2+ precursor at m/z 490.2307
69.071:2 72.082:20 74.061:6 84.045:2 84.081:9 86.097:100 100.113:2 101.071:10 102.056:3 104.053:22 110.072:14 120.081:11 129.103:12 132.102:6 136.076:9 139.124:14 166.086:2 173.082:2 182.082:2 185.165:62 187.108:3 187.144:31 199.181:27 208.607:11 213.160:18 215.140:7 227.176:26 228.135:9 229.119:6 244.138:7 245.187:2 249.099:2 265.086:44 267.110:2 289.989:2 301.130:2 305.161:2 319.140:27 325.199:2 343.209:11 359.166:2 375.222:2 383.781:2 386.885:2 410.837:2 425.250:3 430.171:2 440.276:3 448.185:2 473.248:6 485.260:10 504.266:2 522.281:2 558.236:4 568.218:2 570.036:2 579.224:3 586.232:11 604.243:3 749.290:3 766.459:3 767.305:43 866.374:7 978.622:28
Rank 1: IVSTMEHY
Certainty: 99%
Other candidates: nothing close
Calculated mass: 978.4481 Da; Precursor error: -1.2 ppm; Bond coverage: 6 of 7; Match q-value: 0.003; Protein: CST complex subunit STN1 (STN1, Q9H668); Residues: 357-364; Neutral mass: 978.447 Da; Stretches of unproven order: S3-T4
What each peak is: 182.082 y1; 319.140 y2; 448.185 y3; 579.224 y4; 767.305 y6; 866.374 y7; 213.160 b2; 301.130 y2-H2O; 430.171 y3-H2O; 749.290 y6-H2O; 185.165 a2; 187.108 int(VS); 249.099 int(EH-H2O); 267.110 int(EH); 72.082 immonium V; 74.061 immonium T; 84.045 immonium E-H2O; 86.097 immonium L/I; 102.056 immonium E; 104.053 immonium M; 110.072 immonium H; 136.076 immonium Y

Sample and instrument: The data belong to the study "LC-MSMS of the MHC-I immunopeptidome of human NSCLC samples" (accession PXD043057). The sample under study is from Homo sapiens. Sample conditions: material: lung tumor tissue; clinical group: non-small cell lung carcinoma; extract: MHC class I immunoprecipitation (W6/32), eluted peptides. Data were acquired on peptides that had not been treated with a protease. The spectra were recorded on orbitrap.